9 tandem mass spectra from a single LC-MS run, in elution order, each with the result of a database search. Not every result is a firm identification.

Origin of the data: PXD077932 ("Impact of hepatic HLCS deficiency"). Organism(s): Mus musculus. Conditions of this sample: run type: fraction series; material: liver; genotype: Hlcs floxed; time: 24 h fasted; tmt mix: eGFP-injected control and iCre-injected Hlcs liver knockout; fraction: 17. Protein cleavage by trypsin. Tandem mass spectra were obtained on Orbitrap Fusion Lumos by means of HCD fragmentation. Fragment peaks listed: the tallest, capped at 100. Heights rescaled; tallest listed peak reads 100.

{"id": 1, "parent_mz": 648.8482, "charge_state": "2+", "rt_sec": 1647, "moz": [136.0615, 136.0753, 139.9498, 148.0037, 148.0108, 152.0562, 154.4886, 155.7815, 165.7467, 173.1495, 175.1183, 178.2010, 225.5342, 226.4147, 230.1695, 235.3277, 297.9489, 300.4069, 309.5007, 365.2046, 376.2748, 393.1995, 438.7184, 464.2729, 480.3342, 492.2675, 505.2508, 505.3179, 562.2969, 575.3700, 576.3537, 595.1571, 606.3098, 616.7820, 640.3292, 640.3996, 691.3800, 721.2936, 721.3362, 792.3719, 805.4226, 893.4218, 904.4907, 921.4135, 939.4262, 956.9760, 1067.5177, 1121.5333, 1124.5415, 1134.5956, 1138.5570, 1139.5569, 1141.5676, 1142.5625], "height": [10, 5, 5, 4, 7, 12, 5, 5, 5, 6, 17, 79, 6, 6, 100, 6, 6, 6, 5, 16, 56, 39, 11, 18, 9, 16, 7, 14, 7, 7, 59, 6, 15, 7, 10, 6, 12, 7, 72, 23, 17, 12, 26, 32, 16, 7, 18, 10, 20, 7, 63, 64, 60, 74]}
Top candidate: [TMT6plex]-M[Dioxidation]VNDAEK[TMT6plex]
Estimated probability: 0.90
Other possibilities: none in contention
Theoretical neutral mass: 1295.6797 Da
Mass error: +1.7 ppm
Bonds covered: 6 of 6
Peak labels: {"intact tag": 230.1695, "a1": 365.2046, "y1": 376.2748, "b1": 393.1995, "a2": 464.2729, "b2": 492.2675, "y2": 505.3179, "y3": 576.3537, "b3": 606.3098, "p-NH3(2+)": 640.3292, "y4": 691.3800, "b4": 721.3362, "b5": 792.3719, "y5": 805.4226, "a6": 893.4218, "y6": 904.4907, "b6": 921.4135}

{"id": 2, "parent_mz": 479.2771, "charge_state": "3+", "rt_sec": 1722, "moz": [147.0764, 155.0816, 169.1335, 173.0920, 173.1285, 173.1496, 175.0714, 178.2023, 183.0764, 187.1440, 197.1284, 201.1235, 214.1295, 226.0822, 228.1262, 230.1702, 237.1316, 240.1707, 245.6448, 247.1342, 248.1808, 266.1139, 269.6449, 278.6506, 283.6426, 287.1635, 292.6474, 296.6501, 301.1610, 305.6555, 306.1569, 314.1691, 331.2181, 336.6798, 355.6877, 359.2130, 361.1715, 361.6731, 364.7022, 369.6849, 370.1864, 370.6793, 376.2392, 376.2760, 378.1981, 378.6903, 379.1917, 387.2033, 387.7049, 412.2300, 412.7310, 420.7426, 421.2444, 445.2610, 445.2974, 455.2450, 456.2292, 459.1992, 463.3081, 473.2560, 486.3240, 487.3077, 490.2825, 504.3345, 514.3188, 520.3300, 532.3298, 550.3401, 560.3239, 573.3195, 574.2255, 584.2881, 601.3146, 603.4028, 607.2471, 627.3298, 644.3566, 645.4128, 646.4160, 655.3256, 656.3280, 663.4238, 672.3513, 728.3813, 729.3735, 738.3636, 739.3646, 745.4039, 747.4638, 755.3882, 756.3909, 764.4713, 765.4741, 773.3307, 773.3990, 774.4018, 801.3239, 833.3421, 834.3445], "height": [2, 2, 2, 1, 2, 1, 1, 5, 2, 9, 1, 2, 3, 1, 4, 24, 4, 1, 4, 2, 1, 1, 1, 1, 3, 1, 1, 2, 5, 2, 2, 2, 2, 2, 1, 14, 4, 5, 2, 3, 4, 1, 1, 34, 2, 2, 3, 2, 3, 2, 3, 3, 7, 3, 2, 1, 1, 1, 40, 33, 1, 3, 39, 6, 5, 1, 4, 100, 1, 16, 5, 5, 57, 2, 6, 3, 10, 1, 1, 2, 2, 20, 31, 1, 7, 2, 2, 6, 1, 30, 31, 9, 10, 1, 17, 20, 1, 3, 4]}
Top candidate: [TMT6plex]-ENQATISSK[TMT6plex]
Estimated probability: 0.99
Other possibilities: none in contention
Theoretical neutral mass: 1434.8084 Da
Mass error: +0.7 ppm
Bonds covered: 8 of 8
Peak labels: {"SS-CO internal": 147.0764, "AT-H2O internal": 155.0816, "AT internal": 173.0920, "IS-CO internal": 173.1285, "SS internal": 175.0714, "IS internal": 201.1235, "intact tag": 230.1702, "a1": 331.2181, "b1": 359.2130, "y1": 376.2760, "a2": 445.2610, "y2-H2O": 445.2974, "b2-H2O": 455.2450, "b2-NH3": 456.2292, "y2": 463.3081, "b2": 473.2560, "y3-H2O": 532.3298, "y3": 550.3401, "a3": 573.3195, "b3-NH3": 584.2881, "b3": 601.3146, "a4": 644.3566, "y4-H2O": 645.4128, "b4-NH3": 655.3256, "y4": 663.4238, "b4": 672.3513, "a5": 745.4039, "b5-H2O": 755.3882, "y5": 764.4713, "b5": 773.3990}

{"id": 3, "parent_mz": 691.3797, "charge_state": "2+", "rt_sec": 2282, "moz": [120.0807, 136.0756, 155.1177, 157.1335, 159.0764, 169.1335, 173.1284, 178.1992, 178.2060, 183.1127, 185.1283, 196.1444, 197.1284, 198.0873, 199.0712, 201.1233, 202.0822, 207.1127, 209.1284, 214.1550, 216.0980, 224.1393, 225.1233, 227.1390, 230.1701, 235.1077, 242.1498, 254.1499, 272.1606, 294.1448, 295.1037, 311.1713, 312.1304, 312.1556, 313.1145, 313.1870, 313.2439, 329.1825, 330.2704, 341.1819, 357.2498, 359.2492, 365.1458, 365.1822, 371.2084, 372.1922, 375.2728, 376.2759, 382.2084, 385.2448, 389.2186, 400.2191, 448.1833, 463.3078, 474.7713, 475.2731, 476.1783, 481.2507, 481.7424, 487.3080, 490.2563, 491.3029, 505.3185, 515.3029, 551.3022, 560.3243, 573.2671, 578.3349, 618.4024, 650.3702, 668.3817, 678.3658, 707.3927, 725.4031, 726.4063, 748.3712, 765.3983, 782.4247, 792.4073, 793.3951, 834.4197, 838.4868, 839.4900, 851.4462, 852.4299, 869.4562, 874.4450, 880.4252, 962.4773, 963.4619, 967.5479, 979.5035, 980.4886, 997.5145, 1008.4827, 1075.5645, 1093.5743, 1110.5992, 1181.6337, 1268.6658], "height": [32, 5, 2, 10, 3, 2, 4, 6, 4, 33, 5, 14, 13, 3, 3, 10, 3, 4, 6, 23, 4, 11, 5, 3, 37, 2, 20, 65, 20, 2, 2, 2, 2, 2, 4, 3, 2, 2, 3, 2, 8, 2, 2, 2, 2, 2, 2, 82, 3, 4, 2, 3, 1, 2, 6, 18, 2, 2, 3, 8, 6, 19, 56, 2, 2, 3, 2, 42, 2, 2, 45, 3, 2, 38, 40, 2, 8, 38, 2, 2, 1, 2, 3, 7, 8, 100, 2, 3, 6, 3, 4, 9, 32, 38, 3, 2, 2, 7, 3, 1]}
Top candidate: LSALQSNYEK[TMT6plex]
Estimated probability: 0.99
Other possibilities: none in contention
Theoretical neutral mass: 1380.7452 Da
Mass error: -0.2 ppm
Bonds covered: 9 of 9
Peak labels: {"Y immonium": 136.0756, "AL-CO internal": 157.1335, "SA internal": 159.0764, "a2": 173.1284, "b2-H2O": 183.1127, "AL internal": 185.1283, "QS-H2O internal": 198.0873, "b2": 201.1233, "SN internal": 202.0822, "LQ-CO internal": 214.1550, "QS internal": 216.0980, "intact tag": 230.1701, "LQ internal": 242.1498, "b3-H2O": 254.1499, "b3": 272.1606, "LQS-H2O internal": 311.1713, "ALQ internal": 313.1870, "LQS internal": 329.1825, "a4": 357.2498, "y1-NH3": 359.2492, "SNY internal": 365.1458, "y1": 376.2759, "b4": 385.2448, "SALQ internal": 400.2191, "y2-H2O": 487.3080, "y6-H2O(2+)": 490.2563, "y2": 505.3185, "y3-H2O": 650.3702, "y3": 668.3817, "y4-NH3": 765.3983, "y4": 782.4247, "y5-H2O": 851.4462, "y5-NH3": 852.4299, "y5": 869.4562, "y6-H2O": 979.5035, "y6-NH3": 980.4886, "y6": 997.5145, "y7-NH3": 1093.5743, "y7": 1110.5992, "y8": 1181.6337, "y9": 1268.6658}

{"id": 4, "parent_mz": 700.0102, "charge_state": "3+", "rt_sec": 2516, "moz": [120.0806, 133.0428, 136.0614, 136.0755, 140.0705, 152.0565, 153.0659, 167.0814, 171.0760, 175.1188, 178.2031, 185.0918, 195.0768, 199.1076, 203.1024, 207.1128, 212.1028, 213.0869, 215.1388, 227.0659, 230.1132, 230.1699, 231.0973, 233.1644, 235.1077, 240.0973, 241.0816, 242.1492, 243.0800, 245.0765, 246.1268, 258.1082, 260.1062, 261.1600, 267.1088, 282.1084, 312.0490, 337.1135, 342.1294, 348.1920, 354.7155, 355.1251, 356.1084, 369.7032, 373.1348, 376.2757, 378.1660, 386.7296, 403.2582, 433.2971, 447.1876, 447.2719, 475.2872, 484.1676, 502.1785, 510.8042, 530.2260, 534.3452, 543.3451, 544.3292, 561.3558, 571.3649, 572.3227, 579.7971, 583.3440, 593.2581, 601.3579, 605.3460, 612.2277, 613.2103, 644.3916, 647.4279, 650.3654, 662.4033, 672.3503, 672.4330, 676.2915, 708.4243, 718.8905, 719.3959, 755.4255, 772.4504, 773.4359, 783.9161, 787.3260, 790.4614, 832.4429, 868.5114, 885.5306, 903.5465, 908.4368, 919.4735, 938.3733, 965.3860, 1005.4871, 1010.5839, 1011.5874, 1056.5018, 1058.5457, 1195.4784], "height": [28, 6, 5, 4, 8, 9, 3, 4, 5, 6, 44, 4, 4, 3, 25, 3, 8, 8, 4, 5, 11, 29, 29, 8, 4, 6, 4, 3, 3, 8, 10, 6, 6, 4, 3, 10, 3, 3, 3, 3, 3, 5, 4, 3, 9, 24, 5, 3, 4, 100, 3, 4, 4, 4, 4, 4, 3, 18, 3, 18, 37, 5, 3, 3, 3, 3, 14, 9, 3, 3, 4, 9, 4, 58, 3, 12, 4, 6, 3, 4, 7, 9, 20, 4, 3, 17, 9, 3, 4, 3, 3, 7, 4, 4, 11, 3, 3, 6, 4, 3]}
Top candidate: TEFSTQEDEQLQTQGK[TMT6plex]
Estimated probability: 0.99
Other possibilities: none in contention
Theoretical neutral mass: 2097.0065 Da
Mass error: +1.1 ppm
Bonds covered: 9 of 15
Peak labels: {"F immonium": 120.0806, "a2": 203.1024, "FS-CO internal": 207.1128, "TQ-H2O internal": 212.1028, "b2-H2O": 213.0869, "ED-H2O internal": 227.0659, "TQ internal": 230.1132, "intact tag": 230.1699, "b2": 231.0973, "FS internal": 235.1077, "QE-H2O internal": 240.0973, "QL internal": 242.1492, "ED internal": 245.0765, "QE internal": 258.1082, "QED-H2O internal": 355.1251, "QED internal": 373.1348, "y1": 376.2757, "b3": 378.1660, "y5-H2O(2+)": 386.7296, "y2": 433.2971, "b4-H2O": 447.1876, "QEDE internal": 502.1785, "y3-H2O": 543.3451, "y3-NH3": 544.3292, "y3": 561.3558, "y4-H2O": 644.3916, "y4": 662.4033, "b6-H2O": 676.2915, "y5-H2O": 772.4504, "y5-NH3": 773.4359, "y5": 790.4614, "y6-H2O": 885.5306, "y6": 903.5465, "b8": 938.3733, "b10": 1195.4784}

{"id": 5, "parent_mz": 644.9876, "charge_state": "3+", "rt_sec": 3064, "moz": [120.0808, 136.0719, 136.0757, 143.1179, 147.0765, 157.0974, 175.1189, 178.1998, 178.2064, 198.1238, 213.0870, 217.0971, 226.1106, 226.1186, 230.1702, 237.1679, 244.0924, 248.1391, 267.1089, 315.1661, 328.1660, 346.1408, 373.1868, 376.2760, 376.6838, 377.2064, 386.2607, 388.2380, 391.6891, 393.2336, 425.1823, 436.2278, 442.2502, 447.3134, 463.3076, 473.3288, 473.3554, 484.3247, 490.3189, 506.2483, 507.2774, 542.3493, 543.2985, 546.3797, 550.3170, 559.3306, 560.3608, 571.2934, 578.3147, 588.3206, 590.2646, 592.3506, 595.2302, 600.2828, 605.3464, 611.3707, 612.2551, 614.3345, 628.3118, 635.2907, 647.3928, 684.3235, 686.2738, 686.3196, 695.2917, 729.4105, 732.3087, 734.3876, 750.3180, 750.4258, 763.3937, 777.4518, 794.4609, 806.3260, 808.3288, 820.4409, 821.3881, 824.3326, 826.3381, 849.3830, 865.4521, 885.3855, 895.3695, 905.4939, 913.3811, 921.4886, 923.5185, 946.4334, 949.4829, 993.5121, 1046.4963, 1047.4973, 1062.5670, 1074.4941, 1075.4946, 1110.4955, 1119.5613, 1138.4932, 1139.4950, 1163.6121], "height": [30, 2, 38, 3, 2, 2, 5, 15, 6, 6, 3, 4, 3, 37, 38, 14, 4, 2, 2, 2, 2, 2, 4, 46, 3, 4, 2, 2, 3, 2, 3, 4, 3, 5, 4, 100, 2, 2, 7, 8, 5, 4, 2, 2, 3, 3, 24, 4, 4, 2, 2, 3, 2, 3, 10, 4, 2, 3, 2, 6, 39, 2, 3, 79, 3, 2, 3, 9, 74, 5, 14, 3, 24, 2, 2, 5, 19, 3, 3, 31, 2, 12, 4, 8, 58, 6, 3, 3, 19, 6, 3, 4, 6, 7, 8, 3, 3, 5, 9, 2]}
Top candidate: [TMT6plex]-M[Oxidation]EEDYPQFSSPK[TMT6plex] at M+1
Estimated probability: 0.99
Other possibilities: none in contention
Theoretical neutral mass: 1930.9388 Da
Bonds covered: 10 of 11
Peak labels: {"F immonium": 120.0808, "Y immonium": 136.0757, "PQ-CO internal": 198.1238, "PQ internal": 226.1186, "intact tag": 230.1702, "y2(2+)": 237.1679, "PQF internal": 373.1868, "y1": 376.2760, "b1": 377.2064, "b2-CH4SO": 442.2502, "y2": 473.3288, "b2": 506.2483, "y3-H2O": 542.3493, "y3": 560.3608, "b3-CH4SO": 571.2934, "b3": 635.2907, "y4": 647.3928, "b4-CH4SO": 686.3196, "b4-H2O": 732.3087, "b4": 750.3180, "y5": 794.4609, "b5-CH4SO": 849.3830, "a5": 885.3855, "b5-H2O": 895.3695, "y6-NH3": 905.4939, "b5": 913.3811, "b6-CH4SO": 946.4334, "b7-CH4SO": 1074.4941, "b7-CH4SO M+1": 1075.4946, "a7": 1110.4955, "b7": 1138.4932, "b7 M+1": 1139.4950}

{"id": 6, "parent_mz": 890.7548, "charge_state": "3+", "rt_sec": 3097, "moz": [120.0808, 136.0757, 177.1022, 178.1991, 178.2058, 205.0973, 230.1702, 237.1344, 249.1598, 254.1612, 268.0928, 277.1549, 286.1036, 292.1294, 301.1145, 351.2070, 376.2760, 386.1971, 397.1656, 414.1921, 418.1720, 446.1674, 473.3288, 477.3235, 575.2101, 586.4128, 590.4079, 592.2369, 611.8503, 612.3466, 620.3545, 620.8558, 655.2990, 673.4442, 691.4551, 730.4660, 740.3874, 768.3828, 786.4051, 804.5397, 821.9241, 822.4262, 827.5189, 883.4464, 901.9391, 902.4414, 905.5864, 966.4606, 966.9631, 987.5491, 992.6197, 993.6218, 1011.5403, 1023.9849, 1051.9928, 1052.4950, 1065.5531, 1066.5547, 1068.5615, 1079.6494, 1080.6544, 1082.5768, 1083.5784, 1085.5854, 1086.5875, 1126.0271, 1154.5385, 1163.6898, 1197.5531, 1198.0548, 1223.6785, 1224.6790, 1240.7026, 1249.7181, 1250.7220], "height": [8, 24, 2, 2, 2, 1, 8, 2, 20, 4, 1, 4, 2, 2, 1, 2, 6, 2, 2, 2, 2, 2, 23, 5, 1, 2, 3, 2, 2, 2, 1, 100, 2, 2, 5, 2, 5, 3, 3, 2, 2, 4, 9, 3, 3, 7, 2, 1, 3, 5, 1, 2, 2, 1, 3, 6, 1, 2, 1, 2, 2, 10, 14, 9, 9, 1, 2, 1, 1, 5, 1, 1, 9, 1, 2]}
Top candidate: YISGFGNEC[Carbamidomethyl]ASEDPRC[Carbamidomethyl]PGSLPK[TMT6plex]
Estimated probability: 0.99
Other possibilities: none in contention
Theoretical neutral mass: 2669.2417 Da
Mass error: +0.3 ppm
Bonds covered: 14 of 21
Peak labels: {"F immonium": 120.0808, "Y immonium": 136.0757, "GF-CO internal": 177.1022, "GF internal": 205.0973, "intact tag": 230.1702, "a2": 249.1598, "PR internal": 254.1612, "b2": 277.1549, "SGF internal": 292.1294, "GNE internal": 301.1145, "y1": 376.2760, "PRC[Carbamidomethyl] internal": 414.1921, "y2": 473.3288, "y3": 586.4128, "y9-H2O(2+)": 611.8503, "y9-NH3(2+)": 612.3466, "y9(2+)": 620.8558, "PRC[Carbamidomethyl]PGS internal": 655.2990, "y4": 673.4442, "y5": 730.4660, "y12(2+)": 786.4051, "y13(2+)": 821.9241, "y6": 827.5189, "y14(2+)": 901.9391, "y15(2+)": 966.4606, "y15(2+) M+1": 966.9631, "y7": 987.5491, "y17(2+)": 1051.9928, "y17(2+) M+1": 1052.4950, "y20(2+)": 1197.5531, "y9-NH3": 1223.6785, "y9-NH3 M+1": 1224.6790, "y9": 1240.7026}

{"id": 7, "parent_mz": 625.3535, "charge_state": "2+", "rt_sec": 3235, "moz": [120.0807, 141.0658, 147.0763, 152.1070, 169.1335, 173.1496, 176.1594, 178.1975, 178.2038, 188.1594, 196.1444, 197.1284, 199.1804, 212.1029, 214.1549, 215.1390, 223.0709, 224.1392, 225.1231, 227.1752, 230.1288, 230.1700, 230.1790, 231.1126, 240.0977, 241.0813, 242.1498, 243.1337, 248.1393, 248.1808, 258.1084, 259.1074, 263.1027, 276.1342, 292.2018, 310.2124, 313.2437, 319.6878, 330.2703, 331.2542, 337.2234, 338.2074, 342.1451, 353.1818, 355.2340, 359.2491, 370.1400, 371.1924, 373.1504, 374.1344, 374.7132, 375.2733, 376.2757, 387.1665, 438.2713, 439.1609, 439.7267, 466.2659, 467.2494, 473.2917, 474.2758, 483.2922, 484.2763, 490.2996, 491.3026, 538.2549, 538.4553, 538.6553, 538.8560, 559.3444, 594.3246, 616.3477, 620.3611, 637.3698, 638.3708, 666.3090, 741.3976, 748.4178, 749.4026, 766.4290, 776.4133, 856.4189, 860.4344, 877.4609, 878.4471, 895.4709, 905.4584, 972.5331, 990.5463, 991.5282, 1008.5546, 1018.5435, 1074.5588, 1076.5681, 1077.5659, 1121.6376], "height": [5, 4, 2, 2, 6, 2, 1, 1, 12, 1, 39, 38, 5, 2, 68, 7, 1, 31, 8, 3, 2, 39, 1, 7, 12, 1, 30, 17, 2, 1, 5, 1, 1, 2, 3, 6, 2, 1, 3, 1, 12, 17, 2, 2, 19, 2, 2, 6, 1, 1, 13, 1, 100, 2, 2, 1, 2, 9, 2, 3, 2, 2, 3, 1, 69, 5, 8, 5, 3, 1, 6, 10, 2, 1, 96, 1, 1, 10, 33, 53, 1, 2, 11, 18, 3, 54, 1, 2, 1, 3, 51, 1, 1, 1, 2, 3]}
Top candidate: QLLEQFDK[TMT6plex]
Estimated probability: 0.99
Other possibilities: none in contention
Theoretical neutral mass: 1248.6917 Da
Mass error: +0.6 ppm
Bonds covered: 7 of 7
Peak labels: {"F immonium": 120.0807, "LL-CO internal": 199.1804, "a2": 214.1549, "LE-CO internal": 215.1390, "b2-H2O": 224.1392, "b2-NH3": 225.1231, "LL internal": 227.1752, "intact tag": 230.1700, "EQ-H2O internal": 240.0977, "b2": 242.1498, "LE internal": 243.1337, "QF-CO internal": 248.1393, "EQ internal": 258.1084, "FD internal": 263.1027, "QF internal": 276.1342, "b3-H2O": 337.2234, "b3-NH3": 338.2074, "LEQ-H2O internal": 353.1818, "b3": 355.2340, "y1-NH3": 359.2491, "LEQ internal": 371.1924, "y4-H2O(2+)": 374.7132, "y1": 376.2757, "y5-NH3(2+)": 439.7267, "b4-H2O": 466.2659, "b4-NH3": 467.2494, "y2-H2O": 473.2917, "y2-NH3": 474.2758, "b4": 484.2763, "y2": 491.3026, "b5-H2O": 594.3246, "p-H2O(2+)": 616.3477, "y3-H2O": 620.3611, "y3": 638.3708, "b6-H2O": 741.3976, "y4-H2O": 748.4178, "y4-NH3": 749.4026, "y4": 766.4290, "b7-H2O": 856.4189, "y5-H2O": 877.4609, "y5-NH3": 878.4471, "y5": 895.4709, "y6-H2O": 990.5463, "y6-NH3": 991.5282, "y6": 1008.5546, "y7": 1121.6376}

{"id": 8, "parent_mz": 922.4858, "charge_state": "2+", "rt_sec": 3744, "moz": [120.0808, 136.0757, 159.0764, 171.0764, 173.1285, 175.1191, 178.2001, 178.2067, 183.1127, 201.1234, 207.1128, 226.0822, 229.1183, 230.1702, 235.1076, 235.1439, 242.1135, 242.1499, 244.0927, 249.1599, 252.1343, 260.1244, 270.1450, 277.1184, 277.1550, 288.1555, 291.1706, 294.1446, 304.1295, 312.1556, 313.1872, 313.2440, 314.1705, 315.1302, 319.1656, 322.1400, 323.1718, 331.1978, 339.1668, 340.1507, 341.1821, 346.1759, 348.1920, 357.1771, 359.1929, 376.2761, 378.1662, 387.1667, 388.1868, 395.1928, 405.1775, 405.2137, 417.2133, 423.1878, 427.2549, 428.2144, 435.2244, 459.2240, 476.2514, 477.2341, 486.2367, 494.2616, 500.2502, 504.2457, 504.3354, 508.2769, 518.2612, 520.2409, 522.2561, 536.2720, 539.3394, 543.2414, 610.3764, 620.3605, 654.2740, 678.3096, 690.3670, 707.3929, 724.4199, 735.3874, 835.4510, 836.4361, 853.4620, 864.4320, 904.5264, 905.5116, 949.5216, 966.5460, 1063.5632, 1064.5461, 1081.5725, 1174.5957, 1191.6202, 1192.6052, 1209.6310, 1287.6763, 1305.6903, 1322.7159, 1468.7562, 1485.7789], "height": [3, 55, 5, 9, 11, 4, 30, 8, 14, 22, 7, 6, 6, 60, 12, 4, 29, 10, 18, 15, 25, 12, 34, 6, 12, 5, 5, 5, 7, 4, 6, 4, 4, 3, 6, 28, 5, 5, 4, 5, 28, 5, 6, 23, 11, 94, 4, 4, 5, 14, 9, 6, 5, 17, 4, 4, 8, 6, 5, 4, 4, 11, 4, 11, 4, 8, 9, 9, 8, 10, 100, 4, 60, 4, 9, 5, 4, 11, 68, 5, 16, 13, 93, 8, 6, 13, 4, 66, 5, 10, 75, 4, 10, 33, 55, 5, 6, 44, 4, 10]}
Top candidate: VTSAYLQDIENAYK[TMT6plex]
Estimated probability: 0.99
Other possibilities: none in contention
Theoretical neutral mass: 1842.9566 Da
Mass error: +0.2 ppm
Bonds covered: 12 of 13
Peak labels: {"Y immonium": 136.0757, "SA internal": 159.0764, "a2": 173.1285, "b2-H2O": 183.1127, "b2": 201.1234, "AY-CO internal": 207.1128, "DI internal": 229.1183, "intact tag": 230.1702, "AY internal": 235.1076, "TSA-H2O internal": 242.1135, "LQ internal": 242.1499, "QD internal": 244.0927, "YL-CO internal": 249.1599, "TSA internal": 260.1244, "b3-H2O": 270.1450, "YL internal": 277.1550, "b3": 288.1555, "SAY-H2O internal": 304.1295, "ENA internal": 315.1302, "SAY internal": 322.1400, "a4": 331.1978, "b4-H2O": 341.1821, "AYL internal": 348.1920, "LQD internal": 357.1771, "b4": 359.1929, "y1": 376.2761, "YLQ internal": 405.2137, "TSAY internal": 423.1878, "IENA internal": 428.2144, "SAYL internal": 435.2244, "AYLQ internal": 476.2514, "a5": 494.2616, "b5-H2O": 504.2457, "YLQD internal": 520.2409, "b5": 522.2561, "y2": 539.3394, "y3": 610.3764, "y4-NH3": 707.3929, "y4": 724.4199, "y5-H2O": 835.4510, "y5-NH3": 836.4361, "y5": 853.4620, "y13-NH3(2+)": 864.4320, "y6-NH3": 949.5216, "y6": 966.5460, "y7-H2O": 1063.5632, "y7-NH3": 1064.5461, "y7": 1081.5725, "y8-H2O": 1191.6202, "y8-NH3": 1192.6052, "y8": 1209.6310, "y9-NH3": 1305.6903, "y9": 1322.7159, "y10-NH3": 1468.7562, "y10": 1485.7789}

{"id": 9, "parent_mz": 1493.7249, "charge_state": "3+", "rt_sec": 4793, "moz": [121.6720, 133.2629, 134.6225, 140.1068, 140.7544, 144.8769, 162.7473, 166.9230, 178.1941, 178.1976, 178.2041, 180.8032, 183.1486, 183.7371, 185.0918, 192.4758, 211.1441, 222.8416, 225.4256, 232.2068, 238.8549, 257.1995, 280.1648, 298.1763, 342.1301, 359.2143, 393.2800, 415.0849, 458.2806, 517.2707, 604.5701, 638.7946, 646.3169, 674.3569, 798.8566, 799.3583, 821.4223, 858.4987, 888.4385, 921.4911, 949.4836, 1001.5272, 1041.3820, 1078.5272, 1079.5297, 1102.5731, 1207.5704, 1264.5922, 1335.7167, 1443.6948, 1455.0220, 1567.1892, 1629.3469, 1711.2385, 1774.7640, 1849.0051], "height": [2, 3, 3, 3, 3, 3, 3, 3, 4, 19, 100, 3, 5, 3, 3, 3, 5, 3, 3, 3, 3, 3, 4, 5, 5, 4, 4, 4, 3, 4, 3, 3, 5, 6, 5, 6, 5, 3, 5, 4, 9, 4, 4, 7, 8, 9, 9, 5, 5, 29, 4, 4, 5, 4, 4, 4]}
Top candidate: [TMT6plex]-EVSEFQEEGM[Oxidation]NAINLPLSPISFELDPEDTLLEENEVR at M+1
Estimated probability: 0.60
Other possibilities: [TMT6plex]-EVSEFQEEGM[Oxidation]NAIN[Deamidated]LPLSPISFELDPEDTLLEENEVR 0.25
Peak labels (best match): {"PLS-H2O internal": 280.1648, "PLS internal": 298.1763, "DPE internal": 342.1301, "b1": 359.2143, "b2": 458.2806, "y4": 517.2707, "y5": 646.3169, "b4": 674.3569, "b5": 821.4223, "y7": 888.4385, "a6": 921.4911, "b6": 949.4836, "y8": 1001.5272, "b7": 1078.5272, "b7 M+1": 1079.5297, "y9": 1102.5731, "b8": 1207.5704, "b9": 1264.5922, "y12": 1443.6948}